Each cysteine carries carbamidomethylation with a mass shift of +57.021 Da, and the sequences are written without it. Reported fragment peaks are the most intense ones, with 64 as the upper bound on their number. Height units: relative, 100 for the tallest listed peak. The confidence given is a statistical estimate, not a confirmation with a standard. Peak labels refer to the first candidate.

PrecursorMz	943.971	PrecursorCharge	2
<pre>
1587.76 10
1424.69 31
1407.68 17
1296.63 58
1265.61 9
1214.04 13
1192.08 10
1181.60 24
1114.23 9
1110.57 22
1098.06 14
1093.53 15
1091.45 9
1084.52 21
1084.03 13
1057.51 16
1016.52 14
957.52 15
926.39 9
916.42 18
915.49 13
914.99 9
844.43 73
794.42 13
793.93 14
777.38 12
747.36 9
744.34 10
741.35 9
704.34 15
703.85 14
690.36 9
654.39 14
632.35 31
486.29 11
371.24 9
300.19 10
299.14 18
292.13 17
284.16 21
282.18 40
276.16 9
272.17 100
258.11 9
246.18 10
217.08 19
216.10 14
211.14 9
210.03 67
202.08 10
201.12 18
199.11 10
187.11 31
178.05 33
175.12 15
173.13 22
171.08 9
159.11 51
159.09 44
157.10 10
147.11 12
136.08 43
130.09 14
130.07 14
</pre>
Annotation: 136.08 (imm Y), 159.11 (a2), 173.13 (internal SL-CO), 175.12 (y1), 187.11 (b2), 201.12 (internal SL), 211.14 (internal IP), 272.17 (y2), 282.18 (b3-H2O), 292.13 (internal YQ), 300.19 (b3), 371.24 (y3), 632.35 (y5), 703.85 (y12-H2O++), 704.34 (y12-NH3++), 777.38 (b7), 844.43 (y7), 957.52 (y8), 1093.53 (y9-NH3), 1110.57 (y9), 1181.60 (y10), 1296.63 (y11), 1407.68 (y12-NH3), 1424.69 (y12), 1587.76 (y13)
Possible sequences:
1) VSLYQDAH(+15.99)IPDNFVPR | high, 90%
Mods: oxidation on H8
Intensity explained: 54%
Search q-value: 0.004
Observed mass: 1885.927 Da
Residues the ladder does not order: V1-S2, P10-D11, N12-F13

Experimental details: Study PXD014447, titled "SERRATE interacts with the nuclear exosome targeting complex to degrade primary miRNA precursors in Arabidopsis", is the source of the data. Source species: Arabidopsis thaliana. Cleaved with trypsin. Instrument | Q Exactive.